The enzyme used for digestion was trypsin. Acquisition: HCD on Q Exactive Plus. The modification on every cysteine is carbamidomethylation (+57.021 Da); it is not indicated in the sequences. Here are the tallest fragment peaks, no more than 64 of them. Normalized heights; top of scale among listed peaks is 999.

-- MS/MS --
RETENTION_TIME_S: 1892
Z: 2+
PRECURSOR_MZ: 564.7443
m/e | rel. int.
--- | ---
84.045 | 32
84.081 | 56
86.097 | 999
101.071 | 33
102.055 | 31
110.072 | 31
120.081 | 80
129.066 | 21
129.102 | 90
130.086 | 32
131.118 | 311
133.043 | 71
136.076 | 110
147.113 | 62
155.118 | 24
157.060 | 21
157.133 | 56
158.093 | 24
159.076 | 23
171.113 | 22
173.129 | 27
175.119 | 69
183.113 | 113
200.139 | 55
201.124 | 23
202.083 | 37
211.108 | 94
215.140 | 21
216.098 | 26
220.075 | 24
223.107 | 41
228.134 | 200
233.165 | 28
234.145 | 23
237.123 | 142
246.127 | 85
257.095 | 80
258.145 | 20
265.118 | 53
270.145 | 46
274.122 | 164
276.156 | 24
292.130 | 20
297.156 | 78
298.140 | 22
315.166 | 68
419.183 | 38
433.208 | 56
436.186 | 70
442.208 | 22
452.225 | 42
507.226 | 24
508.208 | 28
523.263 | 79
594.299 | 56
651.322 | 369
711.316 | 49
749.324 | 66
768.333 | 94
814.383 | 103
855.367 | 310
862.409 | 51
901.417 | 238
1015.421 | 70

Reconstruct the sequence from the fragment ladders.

The precursor appears at m/z 564.7443 with charge 2+; its neutral mass is 1127.474 Da.

From the C-terminus, the y series, with water plus one proton (19.018) as its origin:
y1 147.113: +128.095 = K
y2 276.156: +129.043 = E
y3 436.186: +160.030 = C(+57.02)
y4 507.226: +71.040 = A
y6 711.316: +204.090 = perhaps F + G (order unknown)
y7 768.333: +57.017 = G
y8 855.367: +87.034 = S
Intact peptide (MH+) less the final y ion: 273.11 = perhaps C(+57.02) + L/I, or S + W (order unknown)

From these steps alone: [273.11]SG[204.090]ACEK.

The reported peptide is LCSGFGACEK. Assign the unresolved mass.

LC[Carbamidomethyl] accounts for the 273.11 gap (calc. 273.115).
FG accounts for the 204.090 gap (calc. 204.090).
Whole peptide: calculated 1127.474 Da, measured 1127.474.

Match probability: 0.99
Fragment matches: 84.045 immonium E-H2O, 84.081 immonium K-NH3, 86.097 immonium L/I, 102.055 immonium E, 120.081 immonium F, 129.102 y1-H2O, 130.086 y1-NH3, 133.043 immonium C(cam), 147.113 y1, 246.127 a2, 258.145 y2-H2O, 274.122 b2, 276.156 y2, 292.130 internal SGF, 419.183 y8-H2O^2+, 436.186 y3, 507.226 y4, 508.208 y9^2+, 711.316 y6, 768.333 y7, 855.367 y8
Looks chimeric with: LNSYGAAYNR (2+, m/z 564.78): 175.119 y1, 228.134 b2, 315.166 b3, 452.225 y3, 523.263 y4, 594.299 y5, 651.322 y6, 814.383 y7, 901.417 y8